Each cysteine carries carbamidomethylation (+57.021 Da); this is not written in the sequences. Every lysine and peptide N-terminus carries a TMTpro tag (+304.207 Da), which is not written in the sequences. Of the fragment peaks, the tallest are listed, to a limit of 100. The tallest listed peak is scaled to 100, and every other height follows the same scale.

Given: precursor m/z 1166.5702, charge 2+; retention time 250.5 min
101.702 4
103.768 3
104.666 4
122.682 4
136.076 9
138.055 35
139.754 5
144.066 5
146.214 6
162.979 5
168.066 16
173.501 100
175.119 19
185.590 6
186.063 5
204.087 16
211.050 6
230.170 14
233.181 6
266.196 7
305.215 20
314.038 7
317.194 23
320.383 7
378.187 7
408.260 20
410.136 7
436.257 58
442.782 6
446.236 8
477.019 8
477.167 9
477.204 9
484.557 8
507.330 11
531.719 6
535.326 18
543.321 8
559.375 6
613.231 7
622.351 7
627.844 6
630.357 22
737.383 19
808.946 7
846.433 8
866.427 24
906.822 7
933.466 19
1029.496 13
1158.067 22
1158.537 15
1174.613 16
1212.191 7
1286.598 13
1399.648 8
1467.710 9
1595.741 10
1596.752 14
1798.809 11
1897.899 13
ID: MVSDEYEQLSSEALEAAR [high, 99%]
Mods: only the fixed ones; Theoretical neutral mass: 2331.1225 Da; Mass error: +1.4 ppm; Backbone bonds with an ion: 14 of 17; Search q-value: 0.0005; Measured neutral mass: 2331.126 Da; Cleavage: one end was not made by the enzyme
Labelled peaks: 175.119 y1+, 317.194 y3+, 446.236 y4+, 630.357 y6+, 846.433 y8+, 933.466 y9+, 1174.613 y11+, 1595.741 y14+, 436.257 b1+, 535.326 b2+, 622.351 b3+, 737.383 b4+, 866.427 b5+, 1029.496 b6+, 1158.537 b7+, 1286.598 b8+, 408.260 a1+, 507.330 a2+, 1158.067 parent-NH3++, 136.076 imm. Y, 305.215 tag ion, 1596.752 y14+ iso1

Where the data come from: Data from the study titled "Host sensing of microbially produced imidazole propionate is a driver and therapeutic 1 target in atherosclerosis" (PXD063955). The sample was sourced from Mus musculus. Digestion enzyme: trypsin. The peptide ions were fragmented by HCD; the mass spectrometer was Orbitrap Fusion.